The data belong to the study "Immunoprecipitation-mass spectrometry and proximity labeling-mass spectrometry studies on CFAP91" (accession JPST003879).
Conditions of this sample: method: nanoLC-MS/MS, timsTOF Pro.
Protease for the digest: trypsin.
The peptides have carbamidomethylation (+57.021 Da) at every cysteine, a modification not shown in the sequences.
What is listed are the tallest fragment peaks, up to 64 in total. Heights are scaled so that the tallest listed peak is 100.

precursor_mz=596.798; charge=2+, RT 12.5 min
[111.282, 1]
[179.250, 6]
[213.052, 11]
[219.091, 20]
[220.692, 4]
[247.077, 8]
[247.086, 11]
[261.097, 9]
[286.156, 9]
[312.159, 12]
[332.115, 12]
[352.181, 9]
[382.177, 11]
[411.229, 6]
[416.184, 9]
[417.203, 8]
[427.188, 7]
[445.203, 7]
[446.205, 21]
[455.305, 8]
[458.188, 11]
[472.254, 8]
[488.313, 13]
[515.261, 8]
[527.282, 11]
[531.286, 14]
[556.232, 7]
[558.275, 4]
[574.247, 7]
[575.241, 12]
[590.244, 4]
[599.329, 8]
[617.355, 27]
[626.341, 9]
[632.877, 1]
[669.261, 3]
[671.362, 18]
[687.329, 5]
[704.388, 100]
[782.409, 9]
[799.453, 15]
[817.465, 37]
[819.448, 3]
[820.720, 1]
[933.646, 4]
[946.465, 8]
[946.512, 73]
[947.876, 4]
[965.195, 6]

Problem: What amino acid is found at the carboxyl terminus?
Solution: Lysine, written K.

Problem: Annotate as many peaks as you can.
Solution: 247.077 b2, 488.313 y4, 617.355 y5, 704.388 y6, 799.453 y7-H2O, 817.465 y7, 946.512 y8

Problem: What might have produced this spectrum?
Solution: DMEISEDLLK [0.99]

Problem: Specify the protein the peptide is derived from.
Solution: Tektin-like protein 1 (Tektl1, Q9D4K7), residues 216 to 225.

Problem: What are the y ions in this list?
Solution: y4, y5, y6, y7 and y8.

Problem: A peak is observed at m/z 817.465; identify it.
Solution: What appears at m/z 817.465 is y7, namely the last 7 residues (ISEDLLK), charge 1+.

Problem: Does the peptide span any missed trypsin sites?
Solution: The peptide contains none.